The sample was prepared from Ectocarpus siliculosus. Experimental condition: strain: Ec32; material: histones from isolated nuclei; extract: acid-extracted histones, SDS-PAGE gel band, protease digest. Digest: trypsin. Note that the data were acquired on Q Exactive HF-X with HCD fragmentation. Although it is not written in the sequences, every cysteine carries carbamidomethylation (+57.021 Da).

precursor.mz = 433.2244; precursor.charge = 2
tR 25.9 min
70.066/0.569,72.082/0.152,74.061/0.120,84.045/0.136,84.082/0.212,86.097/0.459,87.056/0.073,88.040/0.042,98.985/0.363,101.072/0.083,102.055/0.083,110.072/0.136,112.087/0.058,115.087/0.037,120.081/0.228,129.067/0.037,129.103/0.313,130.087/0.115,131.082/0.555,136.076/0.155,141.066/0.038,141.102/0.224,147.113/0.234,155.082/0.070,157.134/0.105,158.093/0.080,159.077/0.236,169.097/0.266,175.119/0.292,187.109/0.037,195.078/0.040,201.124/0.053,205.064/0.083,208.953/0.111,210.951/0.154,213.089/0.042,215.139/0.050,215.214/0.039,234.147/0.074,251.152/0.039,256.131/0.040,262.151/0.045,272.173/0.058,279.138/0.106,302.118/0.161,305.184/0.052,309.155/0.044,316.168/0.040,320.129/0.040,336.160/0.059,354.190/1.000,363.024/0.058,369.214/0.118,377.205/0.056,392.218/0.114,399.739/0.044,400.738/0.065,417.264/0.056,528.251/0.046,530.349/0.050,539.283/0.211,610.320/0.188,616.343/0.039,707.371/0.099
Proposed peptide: SAPAFSASK 99%
Modified residues: none
Precursor mass error: +0.1 ppm
Matched intensity: 54%
Bond coverage: 7 of 8
Protein: LsmAD domain-containing protein (Esi_0003_0075, D7FVW6)
Protein positions: 54-62
Species: Ectocarpus siliculosus
Order taken from the database: S1-A2
Fragment ions: 354.190 (y7++), 70.066 (imm P), 131.082 (a2+), 129.103 (y1-H2O+), 169.097 (internal AP), 159.077 (b2+), 147.113 (y1+), 120.081 (imm F), 141.102 (internal AP-CO), 84.082 (imm K-NH3), 539.283 (y5+), 610.320 (y6+), 130.087 (y1-NH3+), 392.218 (y4+), 707.371 (y7+), 234.147 (y2+), 305.184 (y3+), 309.155 (b4-H2O+), 316.168 (internal PAF), 256.131 (b3+), 141.066 (b2-H2O+)